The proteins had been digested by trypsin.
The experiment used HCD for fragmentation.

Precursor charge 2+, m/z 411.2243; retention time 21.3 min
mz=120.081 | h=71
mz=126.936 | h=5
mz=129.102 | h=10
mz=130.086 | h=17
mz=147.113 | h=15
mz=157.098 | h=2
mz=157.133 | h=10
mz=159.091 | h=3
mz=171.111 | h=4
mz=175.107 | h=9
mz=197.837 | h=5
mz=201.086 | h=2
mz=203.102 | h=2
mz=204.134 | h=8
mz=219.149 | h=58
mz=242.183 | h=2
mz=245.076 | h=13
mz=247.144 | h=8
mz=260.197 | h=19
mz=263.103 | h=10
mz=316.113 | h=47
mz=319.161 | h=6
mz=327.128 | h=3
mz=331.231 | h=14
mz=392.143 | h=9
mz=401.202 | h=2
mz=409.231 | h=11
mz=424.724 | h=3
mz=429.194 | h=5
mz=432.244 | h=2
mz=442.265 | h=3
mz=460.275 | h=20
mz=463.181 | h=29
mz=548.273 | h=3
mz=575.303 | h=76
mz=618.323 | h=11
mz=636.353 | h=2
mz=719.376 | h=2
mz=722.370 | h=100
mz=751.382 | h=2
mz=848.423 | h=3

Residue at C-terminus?
Lysine, i.e. K.

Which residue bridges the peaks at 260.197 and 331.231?
The gap comes to 71.034. The residue that fits is alanine (A), residue mass 71.037.

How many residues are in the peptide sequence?
The peptide has 7 residues.

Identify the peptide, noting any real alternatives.
VFDEAIK (0.99)

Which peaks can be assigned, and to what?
{"722.370": "y6+", "575.303": "y5+", "120.081": "imm F", "219.149": "a2+", "316.113": "internal DEA", "463.181": "internal FDEA", "460.275": "y4+", "260.197": "y2+", "130.086": "y1-NH3+", "147.113": "y1+", "331.231": "y3+", "245.076": "internal DE", "129.102": "y1-H2O+", "263.103": "internal FD", "392.143": "internal FDE", "247.144": "b2+", "429.194": "internal DEAI", "442.265": "y4-H2O+", "201.086": "internal EA", "242.183": "y2-H2O+"}